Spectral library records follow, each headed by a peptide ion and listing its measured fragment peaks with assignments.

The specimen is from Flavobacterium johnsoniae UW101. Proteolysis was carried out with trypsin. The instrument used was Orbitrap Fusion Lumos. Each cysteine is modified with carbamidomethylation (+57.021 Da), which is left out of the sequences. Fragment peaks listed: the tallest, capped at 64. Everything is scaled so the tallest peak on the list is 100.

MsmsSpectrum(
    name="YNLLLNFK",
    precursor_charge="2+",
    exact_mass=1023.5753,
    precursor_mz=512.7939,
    ions={104.8589: 2.5, 106.2413: 2.7, 115.4223: 2.5, 117.9642: 2.7, 119.5018: 3.2, 120.0805: (4.6, "immonium F"), 129.1014: (4.7, "y1-H2O"), 132.4748: 3.0, 134.2779: 4.4, 136.0750: (100.0, "immonium Y"), 136.8010: 3.3, 147.1120: (6.2, "y1"), 158.9224: 3.5, 166.8808: 3.2, 190.5893: 3.6, 199.1797: (6.2, "internal LL-CO"), 200.1389: (6.1, "internal NL-CO"), 206.3299: 4.2, 227.1742: (4.8, "internal LL"), 228.1333: (13.3, "internal NL"), 233.0915: 25.2, 250.1182: (8.9, "a2"), 253.8226: 4.3, 261.0865: (16.4, "b2-NH3"), 261.6917: 4.7, 278.1129: (38.9, "b2"), 294.1805: (21.2, "y2"), 341.2173: (8.9, "internal NLL"), 346.1747: 11.9, 391.1973: (11.0, "b3"), 408.2231: (20.4, "y3"), 452.6627: 4.9, 454.3023: (5.9, "internal NLLL"), 459.2597: 6.5, 510.9131: 3.9, 521.3069: (36.1, "y4"), 634.3909: (18.6, "y5"), 747.4744: (28.2, "y6"), 861.5176: (18.5, "y7")}
)
How sure: 99%

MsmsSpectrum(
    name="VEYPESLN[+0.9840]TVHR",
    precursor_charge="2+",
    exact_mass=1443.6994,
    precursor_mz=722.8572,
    ions={129.1021: 2.9, 136.0701: 2.8, 136.0753: (54.5, "immonium Y"), 143.0811: 14.0, 147.1127: 6.8, 164.0692: 3.2, 164.8913: 2.9, 175.1186: (18.3, "y1"), 191.0846: 15.6, 199.1074: (11.8, "internal PE-CO"), 201.1231: (32.3, "a2"), 210.3108: 3.0, 219.0795: 9.4, 227.1025: (16.1, "internal PE"), 227.1721: 3.4, 229.1181: (73.3, "b2"), 233.0926: 3.4, 233.1284: (5.6, "internal YP-CO"), 258.3051: 2.8, 260.1972: 8.2, 261.1232: (4.2, "internal YP"), 263.5826: 3.1, 266.6490: 3.0, 268.7014: 3.1, 278.1138: 3.6, 312.1777: (8.0, "y2"), 314.1345: (13.5, "internal PES"), 392.1806: (3.5, "b3"), 411.2451: (4.9, "y3"), 430.4740: 3.5, 476.2749: 3.9, 512.2939: (53.2, "y4"), 518.2641: (5.2, "y9-H2O++"), 526.7778: 4.8, 527.2701: (53.5, "y9++"), 577.3219: 5.0, 599.7950: (3.5, "y10-H2O++"), 608.3101: 3.6, 608.8026: (15.9, "y10++"), 627.3212: (48.9, "y5"), 681.5504: 3.5, 692.3480: 5.8, 705.3112: (4.2, "b6"), 727.8478: 3.4, 740.4035: (11.4, "y6"), 821.3911: 8.5, 827.4370: (50.3, "y7"), 938.4769: (4.4, "y8-H2O"), 950.4294: 9.1, 956.4807: (27.6, "y8"), 1035.5175: (4.2, "y9-H2O"), 1036.5112: (4.8, "y9-NH3"), 1052.5515: 8.1, 1053.5322: (100.0, "y9"), 1064.4729: 16.7, 1126.5647: 6.2, 1145.7218: 3.7, 1216.5957: (16.1, "y10"), 1227.5355: 12.5}
)
How sure: 99%